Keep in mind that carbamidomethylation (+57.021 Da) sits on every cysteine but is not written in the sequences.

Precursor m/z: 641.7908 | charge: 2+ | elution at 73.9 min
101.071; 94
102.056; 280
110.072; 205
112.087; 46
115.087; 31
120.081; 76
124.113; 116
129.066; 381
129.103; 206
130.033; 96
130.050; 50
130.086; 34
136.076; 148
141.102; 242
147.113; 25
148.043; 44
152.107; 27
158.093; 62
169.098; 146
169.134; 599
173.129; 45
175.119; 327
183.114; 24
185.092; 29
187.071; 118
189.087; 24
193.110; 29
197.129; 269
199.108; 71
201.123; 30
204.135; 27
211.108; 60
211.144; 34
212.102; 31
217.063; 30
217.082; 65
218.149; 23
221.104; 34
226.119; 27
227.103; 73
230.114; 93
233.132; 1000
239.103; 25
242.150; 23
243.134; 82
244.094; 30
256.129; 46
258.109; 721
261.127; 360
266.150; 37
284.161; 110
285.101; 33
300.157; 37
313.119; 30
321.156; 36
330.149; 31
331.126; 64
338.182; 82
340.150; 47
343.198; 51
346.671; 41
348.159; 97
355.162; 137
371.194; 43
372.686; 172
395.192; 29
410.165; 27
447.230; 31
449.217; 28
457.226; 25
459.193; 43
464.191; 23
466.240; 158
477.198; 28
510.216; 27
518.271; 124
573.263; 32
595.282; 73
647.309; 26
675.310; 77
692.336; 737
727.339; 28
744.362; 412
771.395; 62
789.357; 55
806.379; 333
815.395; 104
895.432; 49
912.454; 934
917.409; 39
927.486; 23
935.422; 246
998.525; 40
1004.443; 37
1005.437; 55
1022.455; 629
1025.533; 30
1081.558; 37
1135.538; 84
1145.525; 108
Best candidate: M[+15.9949]LSENPEQYR (99%)
Formula: C53H83N15O20S
Mass error: +0.9 ppm
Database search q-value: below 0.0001
Protein: Hydantoinase B/oxoprolinase (L490_2794, A0ABR4RJK1)
Precursor neutral mass: 1281.567 Da
Stretches of unproven order: none
Identified fragments:
101.071 immonium Q
102.056 immonium E
112.087 immonium R-NH3
136.076 immonium Y
158.093 y1-NH3
175.119 y1
197.129 b2-CH4SO
233.132 a2
261.127 b2
284.161 b3-CH4SO
321.156 y2-NH3
330.149 b3-H2O
331.126 int(SEN)
338.182 y2
346.671 y5++
348.159 b3
355.162 int(PEQ)
449.217 y3-NH3
459.193 b4-H2O
466.240 y3
477.198 b4
595.282 y4
675.310 y5-NH3
692.336 y5
789.357 y6-NH3
806.379 y6
917.409 y7-H2O
935.422 y7
1004.443 y8-H2O
1022.455 y8
1135.538 y9
Probably mixed in: AGELPAPEANGTR [z=2] - b2 129.066, b3 258.109, b4 371.194, y4 447.230, y5 518.271, y6 647.309, y7 744.362, y8 815.395, y9 912.454, y10 1025.533

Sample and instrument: The origin of the sample is Bordetella bronchiseptica. Experimental condition: material: cells; medium: Stainer-Scholte medium. Proteins were subjected to digestion with trypsin. Acquisition instrument: Q Exactive.